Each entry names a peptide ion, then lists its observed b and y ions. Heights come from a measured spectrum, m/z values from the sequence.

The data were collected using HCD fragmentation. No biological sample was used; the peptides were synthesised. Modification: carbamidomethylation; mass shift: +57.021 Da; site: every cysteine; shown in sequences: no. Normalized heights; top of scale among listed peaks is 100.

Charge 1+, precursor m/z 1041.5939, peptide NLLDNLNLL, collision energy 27
228.134 / 25 [b2]
245.186 / 1 [y2]
341.218 / 21 [b3]
359.229 / 5 [y3]
456.245 / 24 [b4]
472.313 / 3 [y4]
570.288 / 67 [b5]
586.356 / 6 [y5]
683.372 / 100 [b6]
701.383 / 5 [y6]
797.415 / 46 [b7]
814.467 / 9 [y7]
910.499 / 96 [b8]
927.551 / 2 [y8]

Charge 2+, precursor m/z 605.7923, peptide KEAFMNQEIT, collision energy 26
120.066 / 31 [y1]
233.150 / 23 [y2]
258.145 / 3 [b2]
329.182 / 8 [b3]
361.171 / 4 [b6^2]
362.192 / 1 [y3]
425.200 / 20 [b7^2]
476.250 / 16 [b4]
489.721 / 44 [b8^2]
546.263 / 2 [b9^2]
604.294 / 2 [y5]
607.291 / 19 [b5]
721.334 / 10 [b6]
849.392 / 22 [b7]
978.435 / 100 [b8]
1091.519 / 17 [b9]

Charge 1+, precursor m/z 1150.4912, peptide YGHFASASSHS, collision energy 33
243.109 / 37 [y2]
330.141 / 23 [y3]
358.151 / 100 [b3]
417.173 / 24 [y4]
488.210 / 21 [y5]
505.219 / 48 [b4]
575.242 / 37 [y6]
576.257 / 57 [b5]
646.279 / 42 [y7]
663.289 / 39 [b6]
734.326 / 37 [b7]
793.348 / 43 [y8]
821.358 / 29 [b8]
908.390 / 16 [b9]
930.406 / 32 [y9]
1045.449 / 19 [b10]

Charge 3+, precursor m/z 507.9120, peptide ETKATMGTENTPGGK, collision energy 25
131.081 / 2 [y3^2]
147.113 / 1 [y1]
179.608 / 4 [y4^2]
204.134 / 1 [y2]
231.098 / 4 [b2]
261.156 / 4 [y3]
287.153 / 1 [y6^2]
351.674 / 4 [y7^2]
358.208 / 40 [y4]
402.198 / 12 [y8^2]
430.709 / 3 [y9^2]
459.256 / 15 [y5]
475.218 / 5 [b9^2]
496.229 / 100 [y10^2]
531.277 / 4 [b5]
573.299 / 48 [y6]
582.764 / 2 [b11^2]
646.319 / 5 [y13^2]
662.318 / 4 [b6]
702.342 / 35 [y7]
719.339 / 5 [b7]
803.389 / 10 [y8]
820.387 / 1 [b8]
860.411 / 15 [y9]
949.430 / 1 [b9]